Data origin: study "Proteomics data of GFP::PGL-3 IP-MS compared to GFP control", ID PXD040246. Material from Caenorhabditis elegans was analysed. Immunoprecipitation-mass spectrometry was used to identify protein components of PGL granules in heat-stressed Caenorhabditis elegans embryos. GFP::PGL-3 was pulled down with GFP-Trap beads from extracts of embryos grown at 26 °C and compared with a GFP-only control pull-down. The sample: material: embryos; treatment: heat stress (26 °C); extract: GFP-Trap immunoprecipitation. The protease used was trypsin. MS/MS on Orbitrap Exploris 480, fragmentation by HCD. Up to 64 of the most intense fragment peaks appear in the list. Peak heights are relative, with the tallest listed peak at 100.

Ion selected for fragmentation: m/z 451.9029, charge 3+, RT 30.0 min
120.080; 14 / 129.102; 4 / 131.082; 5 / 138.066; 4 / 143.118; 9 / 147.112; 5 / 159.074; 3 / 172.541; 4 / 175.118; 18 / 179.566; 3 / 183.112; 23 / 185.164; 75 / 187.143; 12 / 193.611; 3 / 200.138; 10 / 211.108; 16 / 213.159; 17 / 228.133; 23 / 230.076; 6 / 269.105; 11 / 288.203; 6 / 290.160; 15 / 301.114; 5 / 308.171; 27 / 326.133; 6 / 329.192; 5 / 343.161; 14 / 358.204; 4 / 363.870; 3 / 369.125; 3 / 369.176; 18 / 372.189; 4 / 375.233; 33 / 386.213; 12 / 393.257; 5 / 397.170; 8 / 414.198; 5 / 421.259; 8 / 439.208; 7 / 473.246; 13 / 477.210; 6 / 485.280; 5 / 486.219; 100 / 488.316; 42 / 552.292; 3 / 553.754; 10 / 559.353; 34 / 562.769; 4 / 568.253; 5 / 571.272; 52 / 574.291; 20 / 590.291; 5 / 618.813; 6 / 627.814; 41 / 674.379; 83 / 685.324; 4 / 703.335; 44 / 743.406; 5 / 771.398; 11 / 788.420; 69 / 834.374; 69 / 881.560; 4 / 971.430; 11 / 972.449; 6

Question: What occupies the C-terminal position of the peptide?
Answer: Arginine (R).

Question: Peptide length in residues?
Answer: It has 13 residues.

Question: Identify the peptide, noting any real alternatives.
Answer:
1) VLGIHMETSGPGR (prob. 99%)

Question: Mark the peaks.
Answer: 175.118 -> y1 | 185.164 -> a2 | 193.611 -> y4++ | 213.159 -> b2 | 269.105 -> internal HM | 308.171 -> internal GIH | 329.192 -> y3 | 343.161 -> internal TSGP | 386.213 -> y4 | 439.208 -> internal GIHM | 473.246 -> y5 | 477.210 -> y9-H2O++ | 486.219 -> y9++ | 571.272 -> y11++ | 574.291 -> y6 | 590.291 -> b12++ | 618.813 -> y12-H2O++ | 627.814 -> y12++ | 685.324 -> y7-H2O | 703.335 -> y7 | 834.374 -> y8 | 971.430 -> y9

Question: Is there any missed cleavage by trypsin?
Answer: The peptide contains none.

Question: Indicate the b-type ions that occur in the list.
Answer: b2 and b12.

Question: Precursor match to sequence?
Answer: Calculated m/z 451.9030 implies an error of -0.1 ppm.